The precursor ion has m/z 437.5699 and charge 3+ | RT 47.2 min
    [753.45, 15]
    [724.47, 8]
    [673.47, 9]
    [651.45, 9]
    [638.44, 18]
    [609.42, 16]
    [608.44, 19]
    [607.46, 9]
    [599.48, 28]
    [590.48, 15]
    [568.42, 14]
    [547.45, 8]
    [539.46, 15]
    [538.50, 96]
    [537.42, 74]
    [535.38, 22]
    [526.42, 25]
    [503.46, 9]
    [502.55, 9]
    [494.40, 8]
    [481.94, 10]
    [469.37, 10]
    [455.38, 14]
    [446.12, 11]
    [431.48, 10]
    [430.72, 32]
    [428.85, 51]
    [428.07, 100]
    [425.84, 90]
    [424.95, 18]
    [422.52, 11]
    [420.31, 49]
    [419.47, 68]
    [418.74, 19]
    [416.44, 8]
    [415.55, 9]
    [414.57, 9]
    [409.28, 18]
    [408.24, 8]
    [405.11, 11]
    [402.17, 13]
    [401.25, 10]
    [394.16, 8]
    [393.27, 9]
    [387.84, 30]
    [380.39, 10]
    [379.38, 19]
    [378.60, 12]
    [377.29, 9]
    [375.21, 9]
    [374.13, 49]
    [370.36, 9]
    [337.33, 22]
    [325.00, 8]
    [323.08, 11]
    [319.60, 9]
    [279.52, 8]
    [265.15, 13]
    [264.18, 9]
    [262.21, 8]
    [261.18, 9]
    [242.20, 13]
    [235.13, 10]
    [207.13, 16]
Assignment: LKTSQDTYINK - 0.99
Theoretical neutral mass: 1309.6878 Da; Error: +0.1 ppm; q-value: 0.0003; Taxon: Clostridioides difficile
Annotation:
261.18	y2 +NK
374.13	y3 +I
537.42	y4 +Y
638.44	y5 +T
753.45	y6 +D
377.29	y6^2
535.38	y9^2 +TSQ
599.48	y10^2 +K
242.20	b2 +LK
673.47	b6
337.33	b6^2
387.84	b7^2 +T
469.37	b8^2 +Y
375.21	y3 M+1

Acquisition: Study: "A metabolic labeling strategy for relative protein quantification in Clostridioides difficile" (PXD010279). The material is from Clostridioides difficile 630. The sample: strain: 630Δerm; material: cells; extract: cytosolic protein fraction; medium: brain heart infusion (BHI) complex medium; time: late exponential phase; internal standard: 15N-labelled cells grown on 15N-CDCM. The digesting enzyme was trypsin. The spectra come from LTQ Orbitrap Velos, and fragmentation was by CID. Fragment tolerance: 0.5 m/z.